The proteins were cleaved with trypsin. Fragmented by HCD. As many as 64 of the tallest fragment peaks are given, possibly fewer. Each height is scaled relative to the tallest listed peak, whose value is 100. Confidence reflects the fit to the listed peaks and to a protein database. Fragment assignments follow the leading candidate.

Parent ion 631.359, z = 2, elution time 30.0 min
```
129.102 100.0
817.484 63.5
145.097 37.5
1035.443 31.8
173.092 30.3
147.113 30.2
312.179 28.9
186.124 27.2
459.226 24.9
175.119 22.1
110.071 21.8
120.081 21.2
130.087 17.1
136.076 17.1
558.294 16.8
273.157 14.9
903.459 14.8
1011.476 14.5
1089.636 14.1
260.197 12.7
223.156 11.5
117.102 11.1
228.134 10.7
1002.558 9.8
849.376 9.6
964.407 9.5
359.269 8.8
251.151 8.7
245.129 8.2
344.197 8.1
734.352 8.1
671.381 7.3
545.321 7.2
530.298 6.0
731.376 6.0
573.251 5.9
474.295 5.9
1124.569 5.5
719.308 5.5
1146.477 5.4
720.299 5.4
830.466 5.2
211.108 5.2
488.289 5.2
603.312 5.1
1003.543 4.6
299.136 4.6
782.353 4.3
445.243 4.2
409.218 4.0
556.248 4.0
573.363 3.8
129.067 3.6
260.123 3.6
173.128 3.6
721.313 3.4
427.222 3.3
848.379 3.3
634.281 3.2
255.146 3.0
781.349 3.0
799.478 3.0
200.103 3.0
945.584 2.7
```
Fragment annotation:
y1 +K	147.113
y2 +L	260.197
y3 +V	359.269
y4 +D	474.295
y5 +V	573.363
y7 +PF	817.484
y8 +K	945.584
y10 +SG	1089.636
y10^2+	545.321
b2 +TA	173.092
b3 +S	260.123
b5 +GK	445.243
b9	903.459
y1-18	129.102
y1-17	130.087
y7-18	799.478
b4-18	299.136
a2	145.097
internal SGK-18	255.146
internal SGK	273.157
internal PFV	344.197
internal PFVD	459.226
internal PFVDV	558.294
internal PFVDVL	671.381
Imm-F	120.081
Proposed sequence: TASGKPFVDVLK (high)
Modifications: none; Elemental formula: C58H96N14O17; Calculated monoisotopic mass: 1260.7078 Da; Bonds covered: 9 of 11; Order not fixed by the main ion series: T1-A2, P6-F7
Another precursor seems to contribute: VQADDMDELAR (2+, m/z 631.79): y1 175.119, b2 228.134, y5 603.312, y6 734.352, y7 849.376, y8 964.407, y9 1035.443